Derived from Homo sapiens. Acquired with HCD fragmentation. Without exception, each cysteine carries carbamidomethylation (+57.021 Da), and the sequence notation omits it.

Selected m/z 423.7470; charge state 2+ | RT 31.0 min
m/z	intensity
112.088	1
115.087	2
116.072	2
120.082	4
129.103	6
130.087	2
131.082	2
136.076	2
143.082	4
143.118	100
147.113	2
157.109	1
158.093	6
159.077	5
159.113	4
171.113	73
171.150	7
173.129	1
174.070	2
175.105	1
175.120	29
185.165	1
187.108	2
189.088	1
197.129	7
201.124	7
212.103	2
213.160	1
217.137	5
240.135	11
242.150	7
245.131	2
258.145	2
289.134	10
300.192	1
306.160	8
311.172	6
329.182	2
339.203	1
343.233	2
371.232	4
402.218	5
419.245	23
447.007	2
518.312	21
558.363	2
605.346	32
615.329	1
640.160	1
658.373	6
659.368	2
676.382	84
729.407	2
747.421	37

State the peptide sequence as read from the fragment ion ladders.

The precursor has m/z 423.7470 and charge 2+, which gives a neutral mass of 845.479 Da.

From the C-terminus, the y series, with water plus one proton (19.018) as its origin:
y1 175.120: +156.102 = R
y2 306.160: +131.040 = M
y3 419.245: +113.085 = L/I
y4 518.312: +99.067 = V
y5 605.346: +87.034 = S
y6 676.382: +71.036 = A
y7 747.421: +71.039 = A
Going from the last y ion to the whole peptide (MH+): 99.07 = V

b ions read from the N-terminal end; the starting point is a proton (1.007):
b2 171.113: +170.106 = a gap, perhaps A + V, or G + L/I
b3 242.150: +71.037 = A
b4 329.182: +87.032 = S

The spectrum matches VAASVIMR, whose calculated mass is 845.479 Da. These steps cannot tell L from I.

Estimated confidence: almost certain
Fragment ions: 112.088 immonium R-NH3, 115.087 internal AA-CO, 131.082 internal AS-CO, 143.082 internal AA, 143.118 a2, 157.109 y1-H2O, 158.093 y1-NH3, 159.077 internal AS, 159.113 internal SV-CO, 171.113 b2, 175.120 y1, 185.165 internal VI-CO, 187.108 internal SV, 213.160 internal VI, 217.137 internal IM-CO, 240.135 internal ASV-H2O, 242.150 b3, 245.131 internal IM, 258.145 internal ASV, 289.134 y2-NH3, 300.192 internal SVI, 306.160 y2, 311.172 b4-H2O, 329.182 b4, 371.232 internal ASVI, 402.218 y3-NH3, 419.245 y3, 518.312 y4, 605.346 y5, 658.373 y6-H2O, 676.382 y6, 729.407 y7-H2O, 747.421 y7